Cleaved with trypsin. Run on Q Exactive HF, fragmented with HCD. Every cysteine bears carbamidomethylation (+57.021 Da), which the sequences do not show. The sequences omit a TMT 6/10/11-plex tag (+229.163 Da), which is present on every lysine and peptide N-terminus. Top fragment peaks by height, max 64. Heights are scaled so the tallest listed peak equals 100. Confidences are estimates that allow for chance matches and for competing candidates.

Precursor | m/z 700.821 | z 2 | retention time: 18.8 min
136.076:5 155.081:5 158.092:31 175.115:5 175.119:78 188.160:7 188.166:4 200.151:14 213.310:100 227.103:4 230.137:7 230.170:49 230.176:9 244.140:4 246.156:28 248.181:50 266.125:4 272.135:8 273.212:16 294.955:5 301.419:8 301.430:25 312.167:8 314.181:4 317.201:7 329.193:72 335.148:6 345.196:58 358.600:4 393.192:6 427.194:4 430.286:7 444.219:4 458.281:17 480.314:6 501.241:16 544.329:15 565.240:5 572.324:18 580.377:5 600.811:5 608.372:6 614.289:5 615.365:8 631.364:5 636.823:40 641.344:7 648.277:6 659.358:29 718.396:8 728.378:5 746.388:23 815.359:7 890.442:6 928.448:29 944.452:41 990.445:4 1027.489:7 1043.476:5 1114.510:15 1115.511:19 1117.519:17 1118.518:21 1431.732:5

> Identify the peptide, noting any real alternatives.
#1 DLNSSM(+15.99)DM(+15.99)AR: confident, 99%

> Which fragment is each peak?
[(158.092, "y1-NH3"), (175.119, "y1"), (230.170, "cleaved tag"), (246.156, "y2"), (317.201, "a1"), (329.193, "y3-CH4SO"), (345.196, "b1"), (393.192, "y3"), (430.286, "a2"), (444.219, "y4-CH4SO"), (458.281, "b2"), (544.329, "a3"), (572.324, "b3"), (631.364, "a4"), (641.344, "b4-H2O"), (659.358, "b4"), (718.396, "a5"), (728.378, "b5-H2O"), (746.388, "b5"), (944.452, "b7-CH4SO"), (990.445, "b7-H2O")]

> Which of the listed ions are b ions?
b1, b2, b3, b4 and b5.

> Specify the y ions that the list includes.
y1, y2 and y3.

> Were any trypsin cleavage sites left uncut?
The peptide contains none.

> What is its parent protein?
Synaptic Ras GTPase activating protein 1 homolog (rat) (Syngap1, A0A0J9YUM2), residues 762 to 771.